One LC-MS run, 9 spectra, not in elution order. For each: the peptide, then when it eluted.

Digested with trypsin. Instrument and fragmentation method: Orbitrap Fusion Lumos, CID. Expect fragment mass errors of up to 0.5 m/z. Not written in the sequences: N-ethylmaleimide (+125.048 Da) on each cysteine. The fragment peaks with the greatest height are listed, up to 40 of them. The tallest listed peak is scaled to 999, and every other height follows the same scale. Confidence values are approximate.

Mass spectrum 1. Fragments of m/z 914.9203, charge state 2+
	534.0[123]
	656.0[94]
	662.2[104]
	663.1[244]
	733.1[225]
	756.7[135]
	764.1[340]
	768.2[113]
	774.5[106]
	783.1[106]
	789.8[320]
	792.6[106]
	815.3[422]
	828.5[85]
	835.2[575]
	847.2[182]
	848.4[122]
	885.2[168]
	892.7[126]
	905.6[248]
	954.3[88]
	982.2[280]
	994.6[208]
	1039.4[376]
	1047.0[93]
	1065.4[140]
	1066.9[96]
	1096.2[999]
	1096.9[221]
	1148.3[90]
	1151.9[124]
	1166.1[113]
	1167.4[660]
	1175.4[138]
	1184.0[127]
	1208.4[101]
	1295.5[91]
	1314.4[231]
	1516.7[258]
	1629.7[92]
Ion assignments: y4 534.0, y5 +E 663.1, y6 +T 764.1, y7 +A 835.2, y8 +F 982.2, y9 +G 1039.4, y10 +G 1096.2, y11 +A 1167.4, y12 +F 1314.4, y14 +SD 1516.7, y15 +L 1629.7, y15^2 815.3, b6 662.2, b7 +A 733.1, b9 +GG 847.2, b11 +FA 1065.4, b13 +TE 1295.5, b12-18 1148.3, p-18^2 905.6, b9 iso1 848.4
Interpretation: AQLSDFAGGFATEEETR, near certain, 99%
tR = 67.2 min

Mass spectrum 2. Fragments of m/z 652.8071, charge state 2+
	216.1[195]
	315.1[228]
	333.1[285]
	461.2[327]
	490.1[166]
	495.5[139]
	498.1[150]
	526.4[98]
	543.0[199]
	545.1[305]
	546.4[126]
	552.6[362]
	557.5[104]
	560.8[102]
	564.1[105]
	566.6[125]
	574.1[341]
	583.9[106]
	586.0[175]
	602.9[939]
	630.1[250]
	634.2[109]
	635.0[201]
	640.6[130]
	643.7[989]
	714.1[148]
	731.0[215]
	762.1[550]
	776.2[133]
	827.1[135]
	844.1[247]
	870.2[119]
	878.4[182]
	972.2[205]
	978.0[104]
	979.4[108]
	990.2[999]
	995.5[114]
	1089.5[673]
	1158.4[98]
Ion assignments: y3 +GTR 333.1, y4 +Q 461.2, y5 +I 574.1, y7 +GM 762.1, y8 +C 990.2, y8^2 495.5, y9 +V 1089.5, y9^2 545.1, b2 +TN 216.1, b3 +V 315.1, b4 +C 543.0, b6 +GM 731.0, b7 +I 844.1, b8 +Q 972.2, b6-17 714.1, b7-17 827.1, p-18^2 643.7
Interpretation: TNVCGMIQGTR, near certain, 99%
tR = 47.0 min

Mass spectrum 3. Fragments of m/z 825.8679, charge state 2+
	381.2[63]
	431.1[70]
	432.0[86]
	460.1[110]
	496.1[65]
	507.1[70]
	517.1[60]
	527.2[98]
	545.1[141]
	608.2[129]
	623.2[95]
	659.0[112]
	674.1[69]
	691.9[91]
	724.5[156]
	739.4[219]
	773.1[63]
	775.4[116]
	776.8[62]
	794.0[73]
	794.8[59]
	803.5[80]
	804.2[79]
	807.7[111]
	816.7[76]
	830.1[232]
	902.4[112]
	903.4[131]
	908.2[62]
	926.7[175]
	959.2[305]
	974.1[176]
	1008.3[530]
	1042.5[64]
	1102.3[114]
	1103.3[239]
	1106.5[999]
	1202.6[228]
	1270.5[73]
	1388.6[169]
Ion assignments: y3 +FSK 381.2, y4 +D 496.1, y5 +Y 659.0, y6 +N 773.1, y7 +G 830.1, y8 +E 959.2, y9 +F 1106.5, y12^2 +NDI 724.5, y13^2 +T 775.4, b4 432.0, b5 +I 545.1, b6 +F 691.9, b11 1270.5, b5-18 527.2, b6-18 674.1, b7-17 804.2, b9-18 974.1, a5 517.1, p-18^2 816.7
Interpretation: TTNDIFEGNYDFSK, near certain, 99%
tR = 61.9 min

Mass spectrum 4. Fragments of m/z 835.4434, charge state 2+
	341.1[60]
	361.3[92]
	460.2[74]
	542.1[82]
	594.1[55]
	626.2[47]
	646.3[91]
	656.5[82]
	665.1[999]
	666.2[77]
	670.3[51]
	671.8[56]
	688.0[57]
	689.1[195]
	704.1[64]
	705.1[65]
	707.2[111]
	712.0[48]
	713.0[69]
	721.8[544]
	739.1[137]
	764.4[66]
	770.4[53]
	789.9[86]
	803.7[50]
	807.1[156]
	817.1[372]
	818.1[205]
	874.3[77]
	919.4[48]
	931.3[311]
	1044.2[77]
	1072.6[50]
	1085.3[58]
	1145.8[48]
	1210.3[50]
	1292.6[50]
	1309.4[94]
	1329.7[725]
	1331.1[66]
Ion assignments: y2 +WR 361.3, y3 +V 460.2, y4 +W 646.3, y6 +NN 874.3, y7 +G 931.3, y11 1329.7, y11^2 665.1, y12^2 +I 721.8, b3 +INI 341.1, b6 +PST 626.2, b7 +L 739.1, b12 1309.4, y11-18^2 656.5, b12-17 1292.6
Interpretation: INIPSTLGNNWVWR, near certain, 99%
tR = 103.8 min

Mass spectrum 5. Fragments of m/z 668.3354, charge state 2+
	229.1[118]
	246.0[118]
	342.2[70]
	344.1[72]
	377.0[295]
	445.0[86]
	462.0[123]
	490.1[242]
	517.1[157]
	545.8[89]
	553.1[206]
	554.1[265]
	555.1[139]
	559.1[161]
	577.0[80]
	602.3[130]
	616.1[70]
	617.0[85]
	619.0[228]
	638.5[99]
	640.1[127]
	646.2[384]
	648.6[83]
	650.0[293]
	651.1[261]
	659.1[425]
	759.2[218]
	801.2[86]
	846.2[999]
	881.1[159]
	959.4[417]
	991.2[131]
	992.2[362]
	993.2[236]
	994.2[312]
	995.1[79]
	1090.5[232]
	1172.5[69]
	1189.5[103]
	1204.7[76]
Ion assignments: y4 517.1, y5 +E 646.2, y6 +I 759.2, y7 +S 846.2, y8 +L 959.4, y9 +M 1090.5, y9^2 545.8, y10 +N 1204.7, b2 +MN 246.0, b3 +M 377.0, b4 +L 490.1, b5 +S 577.0, b10 1189.5, b5-18 559.1, b7-18 801.2, b10-17 1172.5, a4 462.0, p-18^2 659.1
Interpretation: MNMLSIEQELK, near certain, 99%
tR = 78.1 min

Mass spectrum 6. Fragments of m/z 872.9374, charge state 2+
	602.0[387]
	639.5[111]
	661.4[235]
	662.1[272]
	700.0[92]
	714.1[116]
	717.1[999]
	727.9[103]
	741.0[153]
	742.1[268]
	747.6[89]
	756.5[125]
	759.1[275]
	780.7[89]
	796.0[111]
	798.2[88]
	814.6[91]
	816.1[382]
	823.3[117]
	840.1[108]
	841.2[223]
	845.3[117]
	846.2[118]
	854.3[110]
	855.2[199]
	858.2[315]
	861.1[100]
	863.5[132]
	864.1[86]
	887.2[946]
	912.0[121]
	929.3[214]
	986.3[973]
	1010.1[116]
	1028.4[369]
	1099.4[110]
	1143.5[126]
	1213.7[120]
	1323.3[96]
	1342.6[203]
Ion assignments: y5 602.0, y6 +D 717.1, y7 +V 816.1, y8 +A 887.2, y9 +V 986.3, y10 +I 1099.4, y11 +N 1213.7, y12 +E 1342.6, b7 759.1, b8 +V 858.2, b9 +A 929.3, b10 +V 1028.4, b11 +D 1143.5, y6-17 700.0, y7-18 798.2, b7-17 742.1, b8-18 840.1, b8-17 841.2
Interpretation: TMGIENIVAVDGNQQR, near certain, 99%
tR = 66.6 min

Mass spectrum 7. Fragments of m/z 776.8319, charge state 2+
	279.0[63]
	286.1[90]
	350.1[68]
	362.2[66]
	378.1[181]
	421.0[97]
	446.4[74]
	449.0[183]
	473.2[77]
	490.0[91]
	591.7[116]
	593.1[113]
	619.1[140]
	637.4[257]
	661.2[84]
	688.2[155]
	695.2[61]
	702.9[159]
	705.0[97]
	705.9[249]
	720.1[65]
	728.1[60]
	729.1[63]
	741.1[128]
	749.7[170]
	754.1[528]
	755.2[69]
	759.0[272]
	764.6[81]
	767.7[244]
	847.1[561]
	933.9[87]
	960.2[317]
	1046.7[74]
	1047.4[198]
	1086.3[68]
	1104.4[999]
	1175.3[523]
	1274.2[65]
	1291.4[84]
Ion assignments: y4 490.0, y5 +E 619.1, y6 +C 847.1, y7 +L 960.2, y8 +S 1047.4, y9 +G 1104.4, y10 +A 1175.3, y12^2 +DV 695.2, b2 +YD 279.0, b3 +V 378.1, b4 +A 449.0, b6 +GS 593.1, b7 +L 705.9, b11 1291.4, y9-18 1086.3, b7-18 688.2, a3 350.1, a4 421.0, p-18^2 767.7
Interpretation: YDVAGSLCENNDK, near certain, 99%
tR = 44.9 min

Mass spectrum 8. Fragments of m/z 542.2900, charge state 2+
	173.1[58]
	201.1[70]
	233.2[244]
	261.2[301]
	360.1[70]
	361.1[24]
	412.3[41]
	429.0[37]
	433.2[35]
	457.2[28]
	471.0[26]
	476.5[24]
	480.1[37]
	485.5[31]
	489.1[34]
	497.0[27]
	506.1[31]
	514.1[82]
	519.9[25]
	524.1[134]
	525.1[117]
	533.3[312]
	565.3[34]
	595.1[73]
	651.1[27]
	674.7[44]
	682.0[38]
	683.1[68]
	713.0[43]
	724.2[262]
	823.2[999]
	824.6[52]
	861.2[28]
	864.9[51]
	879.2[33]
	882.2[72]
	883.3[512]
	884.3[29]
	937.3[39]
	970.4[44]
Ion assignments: y4 480.1, y5 +D 595.1, y6 +E 724.2, y7 +V 823.2, y7^2 412.3, y8 +F 970.4, b2 +LF 261.2, b3 +V 360.1, b4 +E 489.1, b8 937.3, b4-18 471.0, a2 233.2, p-18^2 533.3, b3 iso1 361.1
Interpretation: LFVEDGYLK, near certain, 99%
tR = 56.1 min

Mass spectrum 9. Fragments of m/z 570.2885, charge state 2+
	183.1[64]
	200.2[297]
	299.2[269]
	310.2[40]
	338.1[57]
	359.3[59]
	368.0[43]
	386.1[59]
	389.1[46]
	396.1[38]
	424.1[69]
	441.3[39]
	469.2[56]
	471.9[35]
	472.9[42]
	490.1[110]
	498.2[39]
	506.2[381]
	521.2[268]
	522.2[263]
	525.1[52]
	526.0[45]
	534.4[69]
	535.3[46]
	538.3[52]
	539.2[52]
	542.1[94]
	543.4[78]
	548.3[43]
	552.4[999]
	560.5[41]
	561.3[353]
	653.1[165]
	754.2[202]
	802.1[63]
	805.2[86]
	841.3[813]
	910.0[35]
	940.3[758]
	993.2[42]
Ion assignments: y4 389.1, y5 +T 490.1, y6 +Y 653.1, y7 +T 754.2, y8 +S 841.3, y9 +V 940.3, b3 +AQV 299.2, b4 +S 386.1, b10 993.2, b2-17 183.1, b4-18 368.0, b5-18 469.2, b2 or y2-18 200.2, p-18^2 561.3
Interpretation: AQVSTYTNGAK, near certain, 99%
tR = 3.7 min